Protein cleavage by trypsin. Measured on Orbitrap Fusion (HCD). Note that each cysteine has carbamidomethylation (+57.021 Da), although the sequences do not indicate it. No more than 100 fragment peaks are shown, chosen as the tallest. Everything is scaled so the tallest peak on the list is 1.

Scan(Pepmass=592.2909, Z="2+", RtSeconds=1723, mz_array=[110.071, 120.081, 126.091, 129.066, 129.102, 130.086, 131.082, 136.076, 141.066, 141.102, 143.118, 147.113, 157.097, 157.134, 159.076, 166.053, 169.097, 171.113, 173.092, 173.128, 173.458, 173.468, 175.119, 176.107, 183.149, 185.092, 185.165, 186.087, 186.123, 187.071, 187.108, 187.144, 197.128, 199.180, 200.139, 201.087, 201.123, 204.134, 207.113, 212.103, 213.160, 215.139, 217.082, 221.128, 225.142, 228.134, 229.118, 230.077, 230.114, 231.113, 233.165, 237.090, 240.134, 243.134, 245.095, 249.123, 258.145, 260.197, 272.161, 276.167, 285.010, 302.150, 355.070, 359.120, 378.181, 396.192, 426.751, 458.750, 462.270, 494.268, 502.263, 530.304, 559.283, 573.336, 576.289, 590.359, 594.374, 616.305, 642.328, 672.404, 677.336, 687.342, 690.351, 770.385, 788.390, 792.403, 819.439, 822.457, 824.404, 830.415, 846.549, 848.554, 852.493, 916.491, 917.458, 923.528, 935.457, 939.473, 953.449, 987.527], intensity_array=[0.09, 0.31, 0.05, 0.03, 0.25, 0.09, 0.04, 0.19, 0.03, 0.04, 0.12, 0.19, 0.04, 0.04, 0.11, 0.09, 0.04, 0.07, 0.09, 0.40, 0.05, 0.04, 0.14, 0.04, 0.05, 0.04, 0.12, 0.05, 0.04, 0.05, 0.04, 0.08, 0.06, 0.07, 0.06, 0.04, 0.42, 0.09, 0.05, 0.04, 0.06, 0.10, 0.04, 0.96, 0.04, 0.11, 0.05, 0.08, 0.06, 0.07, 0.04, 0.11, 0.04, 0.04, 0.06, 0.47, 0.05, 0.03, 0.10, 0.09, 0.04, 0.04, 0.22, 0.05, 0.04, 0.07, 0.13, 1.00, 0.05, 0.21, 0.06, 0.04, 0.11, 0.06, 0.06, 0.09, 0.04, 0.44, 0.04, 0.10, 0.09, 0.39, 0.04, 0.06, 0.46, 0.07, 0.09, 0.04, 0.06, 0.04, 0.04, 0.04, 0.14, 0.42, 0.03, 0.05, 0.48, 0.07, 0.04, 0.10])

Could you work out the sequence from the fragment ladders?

The precursor at m/z 592.2909 with charge 2+ has a neutral mass of 1182.567 Da.

The y-ion series, read from the C-terminus, with a start of 19.018 (water plus a proton):
y1 175.119: +156.101 = R
y2 276.167: +101.048 = T
y4 502.263: +226.096 = tentatively E + P, order unknown
y5 559.283: +57.020 = G
y6 616.305: +57.022 = G
y7 687.342: +71.037 = A
y8 788.390: +101.048 = T
y9 935.457: +147.067 = F
Interval from the last y ion to the full peptide (MH+): 248.12 = tentatively F + T, order unknown

The b series goes from the N-terminus, and its starting value is a proton (1.007):
b2 249.123: +248.116 = tentatively F + T, order unknown
b3 396.192: +147.069 = F

Putting the steps together: {248.116}FTAGG{226.096}TR. This is not a full sequence.

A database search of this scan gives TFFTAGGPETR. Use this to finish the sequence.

248.116 = TF (calculated 248.116)
226.096 = PE (calculated 226.095)
Calculated mass 1182.567 Da; observed 1182.567 Da.

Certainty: 0.99
Matched peaks: 120.081 = imm. F, 175.119 = y1, 186.087 = AGG internal, 212.103 = GGP internal, 221.128 = a2, 230.114 = TAG internal, 231.113 = b2-18, 249.123 = b2, 276.167 = y2, 378.181 = b3-18, 396.192 = b3, 502.263 = y4, 559.283 = y5, 616.305 = y6, 687.342 = y7, 770.385 = y8-18, 788.390 = y8, 935.457 = y9